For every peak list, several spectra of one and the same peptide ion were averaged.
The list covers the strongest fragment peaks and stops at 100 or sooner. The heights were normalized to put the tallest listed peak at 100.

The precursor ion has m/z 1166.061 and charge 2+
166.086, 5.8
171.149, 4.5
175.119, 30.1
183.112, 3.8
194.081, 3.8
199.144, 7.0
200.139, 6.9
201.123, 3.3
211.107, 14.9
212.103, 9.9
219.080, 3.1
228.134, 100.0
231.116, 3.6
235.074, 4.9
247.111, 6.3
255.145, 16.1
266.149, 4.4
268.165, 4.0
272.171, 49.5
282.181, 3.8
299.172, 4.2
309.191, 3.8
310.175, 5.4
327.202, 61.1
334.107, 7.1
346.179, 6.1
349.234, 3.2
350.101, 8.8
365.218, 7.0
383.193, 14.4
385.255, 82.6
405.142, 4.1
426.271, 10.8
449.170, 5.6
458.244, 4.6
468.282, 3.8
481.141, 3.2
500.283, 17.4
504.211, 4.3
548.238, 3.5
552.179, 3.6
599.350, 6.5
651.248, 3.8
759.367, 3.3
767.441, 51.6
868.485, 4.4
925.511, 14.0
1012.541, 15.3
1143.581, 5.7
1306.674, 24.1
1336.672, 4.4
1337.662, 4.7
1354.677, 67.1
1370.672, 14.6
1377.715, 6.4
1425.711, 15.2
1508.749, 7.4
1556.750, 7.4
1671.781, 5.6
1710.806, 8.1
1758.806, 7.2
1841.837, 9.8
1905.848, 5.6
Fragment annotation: 175.119: y1 +R; 272.171: y2 +P; 385.255: y3 +I; 500.283: y4 +D; 599.350: y5 +V; 767.441: y7 +PA; 868.485: y8 +T; 925.511: y9 +G; 1012.541: y10 +S; 1143.581: y11 +M; 1354.677: y13 +PN; 1425.711: y14 +A; 1556.750: y15 +M; 1671.781: y16 +D; 1758.806: y17 +S; 1905.848: y18 +M[Oxidation]; 228.134: b2 +VQ; 327.202: b3 +V; 426.271: b4 +V; 255.145: y2-NH3; 1336.672: y13-H2O; 1337.662: y13-NH3; 1841.837: y18-CH4SO; 211.107: b2-NH3; 309.191: b3-H2O; 310.175: b3-NH3; 200.139: a2; 171.149: internal-VV-CO; 199.144: internal-VV; 212.103: internal-PN; 219.080: internal-MS; 235.074: internal-M[Oxidation]S; 247.111: internal-VM[Oxidation]; 268.165: internal-PAV; 334.107: internal-SDM; 346.179: internal-VVM[Oxidation]; 350.101: internal-M[Oxidation]SD; 383.193: internal-PAVD; 405.142: internal-SDMA; 449.170: internal-VM[Oxidation]SD; 481.141: internal-M[Oxidation]SDM
Rank 1: VQVVM[Oxidation]SDMAPNMSGTPAVDIPR (prob. 98%)
Elemental formula: C97H163N27O33S3 | Monoisotopic mass: 2330.1069 Da | Matched intensity: 85% | Bond coverage: 18 of 21 | From protein: Ribosomal RNA large subunit methyltransferase E (rlmE, P0C0R7) | Protein positions: 118-139 | Residues whose order the peaks leave open: V1-Q2, P10-N11, P16-A17

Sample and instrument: The sample is from Escherichia coli. Tandem mass spectra were obtained by HCD.